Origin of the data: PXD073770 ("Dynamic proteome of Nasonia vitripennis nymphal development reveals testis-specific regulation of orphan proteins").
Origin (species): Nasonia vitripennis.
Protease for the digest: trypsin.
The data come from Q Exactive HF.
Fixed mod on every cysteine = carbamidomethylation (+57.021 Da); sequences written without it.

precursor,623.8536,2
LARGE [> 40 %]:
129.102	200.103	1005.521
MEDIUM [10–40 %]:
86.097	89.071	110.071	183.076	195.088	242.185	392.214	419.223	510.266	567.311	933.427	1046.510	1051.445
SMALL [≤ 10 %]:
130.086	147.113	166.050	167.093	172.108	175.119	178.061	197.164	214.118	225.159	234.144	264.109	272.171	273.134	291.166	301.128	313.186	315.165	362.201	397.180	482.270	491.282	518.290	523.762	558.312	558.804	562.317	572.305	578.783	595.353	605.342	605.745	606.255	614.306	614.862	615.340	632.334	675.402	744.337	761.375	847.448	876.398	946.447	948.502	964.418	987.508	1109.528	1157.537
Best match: IKGTGDIAVTGSK
Posterior probability: 0.99
Elemental formula: C53H95N15O19 | Calculated monoisotopic mass: 1245.6929 Da | Mass error: -0.2 ppm | Intensity explained: 44% | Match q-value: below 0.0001 | Observed mass: 1245.693 Da | Order not fixed by the main ion series: G5-D6
Annotated peaks:
147.113  y_1
234.144  y_2
291.166  y_3
392.214  y_4
491.282  y_5
562.317  y_6
675.402  y_7
847.448  y_9
948.502  y_10
1005.521  y_11
567.311  y_12 2+
242.185  b_2
572.305  b_6
129.102  y_1-H2O
130.086  y_1-NH3
987.508  y_11-H2O
225.159  b_2-NH3
615.340  prec-NH3 2+
86.097  imm L/I
Probably mixed in: AQLGDENVGSQK (2+, m/z 623.31): b_2 200.103, b_3 313.186, y_3 362.201, y_4 419.223, y_5 518.290, y_6 632.334, y_7 761.375, y_9 933.427, y_10 1046.510